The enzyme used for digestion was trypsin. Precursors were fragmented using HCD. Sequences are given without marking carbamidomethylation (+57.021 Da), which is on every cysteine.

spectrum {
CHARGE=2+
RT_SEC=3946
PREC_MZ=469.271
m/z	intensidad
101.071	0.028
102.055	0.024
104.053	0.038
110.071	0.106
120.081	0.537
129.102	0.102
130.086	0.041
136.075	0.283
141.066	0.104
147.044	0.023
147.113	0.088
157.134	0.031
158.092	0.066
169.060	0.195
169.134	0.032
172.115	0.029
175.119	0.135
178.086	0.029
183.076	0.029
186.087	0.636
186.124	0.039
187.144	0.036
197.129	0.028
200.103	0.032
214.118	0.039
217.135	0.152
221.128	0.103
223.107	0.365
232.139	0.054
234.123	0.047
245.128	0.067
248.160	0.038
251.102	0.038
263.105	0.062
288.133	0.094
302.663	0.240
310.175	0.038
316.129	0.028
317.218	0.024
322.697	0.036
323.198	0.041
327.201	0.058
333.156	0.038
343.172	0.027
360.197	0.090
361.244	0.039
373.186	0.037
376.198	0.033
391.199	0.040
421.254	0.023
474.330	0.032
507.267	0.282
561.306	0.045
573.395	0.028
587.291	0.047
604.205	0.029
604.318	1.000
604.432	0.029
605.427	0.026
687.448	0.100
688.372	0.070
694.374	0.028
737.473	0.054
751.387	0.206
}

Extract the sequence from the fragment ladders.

The neutral mass of the precursor (m/z 469.271, 2+) is 936.527 Da.

y ions, from the C-terminus, starting at water plus a proton (19.018):
y1 147.113: +128.095 = K
y2 248.160: +101.047 = T
y3 361.244: +113.084 = L/I
y4 474.330: +113.086 = L/I
y5 573.395: +99.065 = V
Delta mass, final y ion to intact peptide (MH+): 364.14 = a gap, left open

Putting the steps together: <364.14>VLLTK. This is not a full sequence. L = Leu or Ile.

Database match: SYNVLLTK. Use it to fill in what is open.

- SYN: calculated 364.138, observed 364.14
Calculated mass 936.528 Da; observed 936.527 Da.

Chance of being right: 0.99
Fragment assignments: 129.102 (y1-H2O); 130.086 (y1-NH3); 136.075 (imm. Y); 147.113 (y1); 223.107 (a2); 248.160 (y2); 251.102 (b2); 361.244 (y3); 474.330 (y4); 573.395 (y5)